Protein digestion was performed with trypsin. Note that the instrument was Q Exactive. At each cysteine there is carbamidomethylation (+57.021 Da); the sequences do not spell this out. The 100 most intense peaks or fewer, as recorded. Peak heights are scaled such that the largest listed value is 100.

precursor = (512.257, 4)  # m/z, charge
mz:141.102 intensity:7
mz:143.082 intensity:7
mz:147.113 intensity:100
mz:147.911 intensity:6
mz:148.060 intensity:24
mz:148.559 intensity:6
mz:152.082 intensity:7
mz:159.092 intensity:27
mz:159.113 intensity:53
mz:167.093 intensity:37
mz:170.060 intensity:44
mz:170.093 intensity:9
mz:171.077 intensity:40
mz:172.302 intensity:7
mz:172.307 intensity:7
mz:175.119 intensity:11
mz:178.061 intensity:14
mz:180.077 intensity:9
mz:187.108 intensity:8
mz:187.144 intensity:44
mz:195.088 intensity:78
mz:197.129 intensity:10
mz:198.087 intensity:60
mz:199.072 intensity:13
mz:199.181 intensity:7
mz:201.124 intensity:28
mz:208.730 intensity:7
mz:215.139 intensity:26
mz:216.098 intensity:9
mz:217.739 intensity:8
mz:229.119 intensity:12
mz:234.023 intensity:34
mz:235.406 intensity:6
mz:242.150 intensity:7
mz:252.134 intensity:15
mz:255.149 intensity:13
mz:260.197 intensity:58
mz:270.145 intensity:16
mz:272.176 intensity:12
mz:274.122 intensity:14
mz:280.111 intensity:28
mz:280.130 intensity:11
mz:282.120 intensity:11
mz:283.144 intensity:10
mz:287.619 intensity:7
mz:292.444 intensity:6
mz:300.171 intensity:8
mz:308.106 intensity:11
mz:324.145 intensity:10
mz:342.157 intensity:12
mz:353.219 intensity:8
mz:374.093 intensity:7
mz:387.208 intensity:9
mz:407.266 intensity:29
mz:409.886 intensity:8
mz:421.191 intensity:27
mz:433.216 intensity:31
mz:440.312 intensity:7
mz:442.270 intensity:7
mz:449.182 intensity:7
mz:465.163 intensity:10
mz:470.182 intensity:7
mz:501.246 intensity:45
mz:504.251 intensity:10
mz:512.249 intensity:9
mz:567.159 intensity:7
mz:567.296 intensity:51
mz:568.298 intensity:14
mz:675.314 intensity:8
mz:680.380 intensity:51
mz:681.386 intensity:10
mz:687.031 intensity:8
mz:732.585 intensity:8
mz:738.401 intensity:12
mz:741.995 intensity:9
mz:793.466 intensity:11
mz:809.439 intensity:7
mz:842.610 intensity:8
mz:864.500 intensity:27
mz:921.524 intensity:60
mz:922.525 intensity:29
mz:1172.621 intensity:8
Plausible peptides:
- QSVFGHSMGGHGALICFLK, probability 99%
Mods: only the fixed ones
Elemental formula: C91H140N26O24S2
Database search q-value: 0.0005
Order not shown by the fragments: Q1-S2, V3-M8, G9-H11
Marked peaks: y1 (147.11) | y8 (921.52) | b2-H2O (198.09) | y2 (260.20) | y4 (567.30) | y5 (680.38) | b5-H2O (501.25) | y3 (407.27) | y8 isotope (922.53) | y7 (864.50) | int. ICF (421.19) | y4 isotope (568.30) | b2-NH3 (199.07) | int. FGH (342.16) | y6 (793.47) | int. GHS (282.12) | y5 isotope (681.39) | int. LIC (387.21) | b2 (216.10) | y11 (1172.62) | int. GAL (242.15)